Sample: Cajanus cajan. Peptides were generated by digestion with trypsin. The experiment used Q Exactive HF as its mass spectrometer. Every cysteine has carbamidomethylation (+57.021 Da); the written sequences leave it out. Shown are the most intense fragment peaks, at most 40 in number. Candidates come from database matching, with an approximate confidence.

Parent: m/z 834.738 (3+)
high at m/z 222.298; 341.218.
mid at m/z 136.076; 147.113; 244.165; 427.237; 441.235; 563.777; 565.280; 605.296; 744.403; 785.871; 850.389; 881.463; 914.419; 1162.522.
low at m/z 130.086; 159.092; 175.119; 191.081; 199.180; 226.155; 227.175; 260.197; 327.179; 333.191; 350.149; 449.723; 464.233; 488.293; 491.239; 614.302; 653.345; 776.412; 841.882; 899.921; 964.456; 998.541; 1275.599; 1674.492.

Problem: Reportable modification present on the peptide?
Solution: Negative.

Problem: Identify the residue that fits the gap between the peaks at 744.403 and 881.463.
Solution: Gap of 137.060 observed, consistent with residue mass 137.059 for histidine (H).

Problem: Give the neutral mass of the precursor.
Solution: 2501.192 Da, which is the difference m/z − 1.00728 multiplied by 3.

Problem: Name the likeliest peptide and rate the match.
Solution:
1) LDYRPVHMNTLDDEVESFPPK (confidence 99%)

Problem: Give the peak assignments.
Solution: 341.218 y3+, 244.165 y2+, 850.389 b14++, 136.076 imm. Y, 605.296 b10-H2O++, 1162.522 y10+, 881.463 b7+, 785.871 b13++, 563.777 b9++, 441.235 b7++, 744.403 b6+, 147.113 y1+, 614.302 b10++, 899.921 b15++, 130.086 y1-NH3+, 841.882 b14-NH3++, 1275.599 y11+, 226.155 y2-H2O+

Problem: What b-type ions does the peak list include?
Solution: b6, b7, b9, b10, b13, b14 and b15.